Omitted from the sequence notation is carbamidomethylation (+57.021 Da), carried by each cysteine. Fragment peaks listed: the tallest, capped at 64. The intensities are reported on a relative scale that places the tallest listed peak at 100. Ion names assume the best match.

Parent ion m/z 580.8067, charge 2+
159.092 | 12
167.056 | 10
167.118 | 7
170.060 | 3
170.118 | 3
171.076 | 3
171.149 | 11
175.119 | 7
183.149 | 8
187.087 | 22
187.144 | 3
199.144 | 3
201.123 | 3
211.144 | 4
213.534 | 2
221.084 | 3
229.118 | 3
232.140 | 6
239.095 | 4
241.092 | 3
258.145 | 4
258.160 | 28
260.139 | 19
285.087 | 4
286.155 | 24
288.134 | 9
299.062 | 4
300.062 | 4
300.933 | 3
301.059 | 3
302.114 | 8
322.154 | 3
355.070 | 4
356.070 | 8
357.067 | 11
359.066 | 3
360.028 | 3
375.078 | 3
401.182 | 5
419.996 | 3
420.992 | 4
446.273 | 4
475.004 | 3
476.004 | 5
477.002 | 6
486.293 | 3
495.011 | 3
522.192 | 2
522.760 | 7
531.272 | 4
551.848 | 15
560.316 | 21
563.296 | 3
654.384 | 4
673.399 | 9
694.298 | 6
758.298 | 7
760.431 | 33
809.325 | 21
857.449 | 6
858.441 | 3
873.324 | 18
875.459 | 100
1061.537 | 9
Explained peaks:
y1: 175.119
y2: 232.140
y3: 446.273
y4: 560.316
y5: 673.399
y6: 760.431
y7: 875.459
y8: 1061.537
y8^2: 531.272
b2: 286.155
b3: 401.182
y7-H2O: 857.449
y8-NH3^2: 522.760
a2: 258.160
internal SI: 201.123
internal WD: 302.114
immonium W: 159.092
Top candidate: VWDSINK[hydroxyisobutyryl]GR
Match probability: 90%
Mods: hydroxyisobutyrylation on K7; Formula: C51H81N15O16; Calculated mass: 1159.5986 Da; Matched intensity: 50%; Bond coverage: 8 of 8; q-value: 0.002; Neutral mass: 1159.599 Da; Residues the ladder does not order: none

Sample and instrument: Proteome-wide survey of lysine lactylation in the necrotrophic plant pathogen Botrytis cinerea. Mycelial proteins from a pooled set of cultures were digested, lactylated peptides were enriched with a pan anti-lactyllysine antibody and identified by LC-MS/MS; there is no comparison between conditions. Sample details: organism: Botrytis cinerea; strain: B05.10; material: mycelium; genotype: wild type; medium: YEPD; extract: anti-lactyllysine enriched tryptic peptides. For digestion, trypsin was used. The fragmentation method was HCD, and the measurements were made on Q Exactive HF.